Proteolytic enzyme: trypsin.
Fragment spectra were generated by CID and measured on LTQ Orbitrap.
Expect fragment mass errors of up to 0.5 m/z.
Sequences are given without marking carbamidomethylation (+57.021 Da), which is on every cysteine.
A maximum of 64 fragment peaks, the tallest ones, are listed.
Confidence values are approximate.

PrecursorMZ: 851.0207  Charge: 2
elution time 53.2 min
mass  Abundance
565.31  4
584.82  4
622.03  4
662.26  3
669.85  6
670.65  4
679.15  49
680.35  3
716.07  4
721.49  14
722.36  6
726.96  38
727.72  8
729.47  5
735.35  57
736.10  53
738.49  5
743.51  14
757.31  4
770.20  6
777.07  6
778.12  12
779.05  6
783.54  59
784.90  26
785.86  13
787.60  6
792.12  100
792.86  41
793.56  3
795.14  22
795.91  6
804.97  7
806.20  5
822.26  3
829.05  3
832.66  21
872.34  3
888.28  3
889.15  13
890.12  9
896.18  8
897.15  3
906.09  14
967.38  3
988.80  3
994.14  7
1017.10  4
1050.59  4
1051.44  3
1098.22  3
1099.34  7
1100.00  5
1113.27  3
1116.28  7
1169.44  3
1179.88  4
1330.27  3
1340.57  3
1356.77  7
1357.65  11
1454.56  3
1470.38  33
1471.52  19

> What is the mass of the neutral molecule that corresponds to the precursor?
The expression (m/z − 1.00728) × 2 evaluates to 1700.027 Da.

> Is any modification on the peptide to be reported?
None to report.

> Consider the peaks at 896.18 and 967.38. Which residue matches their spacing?
Spacing 71.20 -> alanine (A), residue mass 71.04.

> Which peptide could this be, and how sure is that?
TLLENYATPIKIILV (very high)

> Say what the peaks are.
679.15 b12(2+), 716.07 b6-H2O, 743.51 y13(2+), 778.12 y7-NH3, 779.05 y7-NH3+i, 792.12 b14(2+), 795.14 y7, 804.97 b7, 889.15 b8-NH3, 890.12 b8-NH3+i, 896.18 y8, 897.15 y8+i, 906.09 b8, 967.38 y9, 1098.22 b10-H2O, 1099.34 b10-NH3, 1113.27 y10-NH3, 1116.28 b10, 1357.65 b12, 1470.38 b13, 1471.52 b13+i

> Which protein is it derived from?
Uncharacterized protein (C8U37_102147, A0A2T5IQE3), residues 341 to 355.

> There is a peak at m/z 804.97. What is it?
That peak, m/z 804.97, is b7: the first 7 residues (TLLENYA), charge 1+.

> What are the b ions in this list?
b7, b8, b10, b12, b13 and b14.

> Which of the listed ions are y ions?
y7, y8, y9 and y13.